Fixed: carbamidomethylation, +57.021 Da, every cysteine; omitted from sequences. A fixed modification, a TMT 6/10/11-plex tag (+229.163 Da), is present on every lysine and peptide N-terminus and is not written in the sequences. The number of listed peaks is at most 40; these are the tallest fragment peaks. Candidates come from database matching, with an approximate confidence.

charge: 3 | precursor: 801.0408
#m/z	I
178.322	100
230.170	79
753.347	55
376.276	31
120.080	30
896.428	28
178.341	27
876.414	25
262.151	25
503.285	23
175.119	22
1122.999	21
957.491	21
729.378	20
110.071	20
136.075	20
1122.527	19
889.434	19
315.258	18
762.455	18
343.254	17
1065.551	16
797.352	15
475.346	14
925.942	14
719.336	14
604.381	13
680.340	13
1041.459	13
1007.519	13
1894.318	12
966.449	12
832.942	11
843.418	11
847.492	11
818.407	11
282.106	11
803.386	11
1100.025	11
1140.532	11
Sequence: LCPENFRDEDVFVCESR (0.99)
Calculated mass: 2400.1041 Da; Precursor error: -1.5 ppm; Share of listed intensity explained: 44%; Cleavages seen: 10 of 16; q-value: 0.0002; Species: Homo sapiens; Precursor neutral mass: 2400.101 Da
Marked peaks: [(120.080, "immonium F"), (175.119, "y1+"), (230.170, "whole tag"), (262.151, "y2+"), (315.258, "a1+"), (343.254, "b1+"), (503.285, "b2+"), (729.378, "b4+"), (753.347, "b10++"), (797.352, "y6+"), (843.418, "b5+"), (876.414, "b12++"), (896.428, "y7+"), (925.942, "b13++")]

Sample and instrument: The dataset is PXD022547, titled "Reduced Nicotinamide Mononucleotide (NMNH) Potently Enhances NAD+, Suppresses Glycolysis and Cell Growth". Source species: Homo sapiens. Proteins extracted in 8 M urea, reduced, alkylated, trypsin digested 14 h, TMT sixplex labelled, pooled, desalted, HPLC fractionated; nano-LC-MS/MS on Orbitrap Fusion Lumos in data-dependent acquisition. Recorded for this sample: material: cultured cells. The sample was digested using trypsin. Fragment spectra were generated by HCD and measured on Orbitrap Fusion Lumos.